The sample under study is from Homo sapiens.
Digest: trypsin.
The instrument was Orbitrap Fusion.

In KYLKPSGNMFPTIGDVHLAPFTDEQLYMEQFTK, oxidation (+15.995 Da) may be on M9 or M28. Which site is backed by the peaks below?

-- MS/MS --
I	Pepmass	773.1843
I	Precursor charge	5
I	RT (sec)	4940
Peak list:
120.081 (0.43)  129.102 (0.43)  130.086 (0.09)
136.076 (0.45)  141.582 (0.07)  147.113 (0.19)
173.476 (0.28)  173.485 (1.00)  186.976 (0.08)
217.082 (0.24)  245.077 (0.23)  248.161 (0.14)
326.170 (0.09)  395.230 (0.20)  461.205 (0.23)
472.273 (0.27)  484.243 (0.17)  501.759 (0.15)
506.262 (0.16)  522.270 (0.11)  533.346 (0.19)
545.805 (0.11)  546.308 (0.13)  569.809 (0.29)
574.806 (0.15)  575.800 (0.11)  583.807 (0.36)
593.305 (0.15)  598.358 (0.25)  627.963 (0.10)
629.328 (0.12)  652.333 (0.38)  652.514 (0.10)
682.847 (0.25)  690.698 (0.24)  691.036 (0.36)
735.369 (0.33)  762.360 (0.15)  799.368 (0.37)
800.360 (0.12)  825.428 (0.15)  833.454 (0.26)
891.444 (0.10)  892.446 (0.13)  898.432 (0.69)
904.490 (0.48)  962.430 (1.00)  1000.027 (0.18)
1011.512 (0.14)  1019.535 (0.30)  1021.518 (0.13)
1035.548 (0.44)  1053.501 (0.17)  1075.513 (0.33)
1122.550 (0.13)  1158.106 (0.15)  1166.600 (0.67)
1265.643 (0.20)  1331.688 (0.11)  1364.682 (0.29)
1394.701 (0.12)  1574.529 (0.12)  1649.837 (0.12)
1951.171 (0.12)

Fits M28, not M9: y6 at 799.368, y7 at 962.430 and b10 at 1166.600. The modification is assigned to M28: KYLKPSGNMFPTIGDVHLAPFTDEQLYM[+15.9949]EQFTK.

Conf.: 0.99
Explained peaks: 962.430 is y7, 898.432 is y7-CH4SO, 1166.600 is b10, 136.076 is Y immonium, 1035.548 is b19^2+, 129.102 is y1-H2O, 120.081 is F immonium, 652.333 is y5, 799.368 is y6, 691.036 is b19^3+ M+1, 583.807 is b10^2+, 735.369 is y6-CH4SO, 1075.513 is y8, 1019.535 is b9, 682.847 is b12^2+, 690.698 is b19^3+, 217.082 is internal TD, 245.077 is internal DE, 461.205 is internal PFTD, 395.230 is y3, 1265.643 is b23^2+, 147.113 is y1, 533.346 is b4, 1000.027 is b18^2+, 484.243 is internal PTIGD, 506.262 is y4-NH3, 574.806 is b10-H2O^2+, 825.428 is b15^2+, 501.759 is b9-NH3^2+, 248.161 is y2, 1011.512 is y8-CH4SO, 629.328 is b17^3+, 1649.837 is b15, 130.086 is y1-NH3